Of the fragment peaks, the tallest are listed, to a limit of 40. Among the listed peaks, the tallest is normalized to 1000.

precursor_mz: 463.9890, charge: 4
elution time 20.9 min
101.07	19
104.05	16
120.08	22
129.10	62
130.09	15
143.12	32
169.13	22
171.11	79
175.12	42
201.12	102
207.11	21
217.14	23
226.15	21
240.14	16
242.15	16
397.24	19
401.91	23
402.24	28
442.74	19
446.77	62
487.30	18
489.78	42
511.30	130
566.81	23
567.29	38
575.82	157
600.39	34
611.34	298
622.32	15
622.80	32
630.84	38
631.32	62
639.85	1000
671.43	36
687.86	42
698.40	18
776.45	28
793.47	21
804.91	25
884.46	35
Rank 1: IMSFIQEEARKESER (good, 90%)
Modified residues: none | Calculated monoisotopic mass: 1851.9149 Da | Matched intensity: 12% | Bonds covered: 5 of 14 | Measured neutral mass: 1851.927 Da | Order not shown by the fragments: I1-M2, S3-F4, E7-E14
Annotated peaks: 631.32 is y10(2+), 175.12 is y1, 687.86 is y11(2+), 567.29 is y9(2+), 622.80 is y10-NH3(2+), 804.91 is y13(2+), 217.14 is a2, 120.08 is imm(F), 101.07 is imm(Q), 104.05 is imm(M)

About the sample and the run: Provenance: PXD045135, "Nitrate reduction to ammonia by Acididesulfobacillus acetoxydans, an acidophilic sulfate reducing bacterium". Taxon: Acididesulfobacillus acetoxydans. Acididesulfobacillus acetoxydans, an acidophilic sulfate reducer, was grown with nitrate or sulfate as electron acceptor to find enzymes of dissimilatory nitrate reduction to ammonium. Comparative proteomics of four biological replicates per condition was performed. Sample conditions: strain: DSM 29876; material: cells; medium: anoxic basal medium with glycerol and yeast extract; time: mid-exponential phase; treatment: nitrate as electron acceptor (20 mM nitrate). Protein cleavage by trypsin. Precursors were fragmented using HCD; instrument: Orbitrap Exploris 480.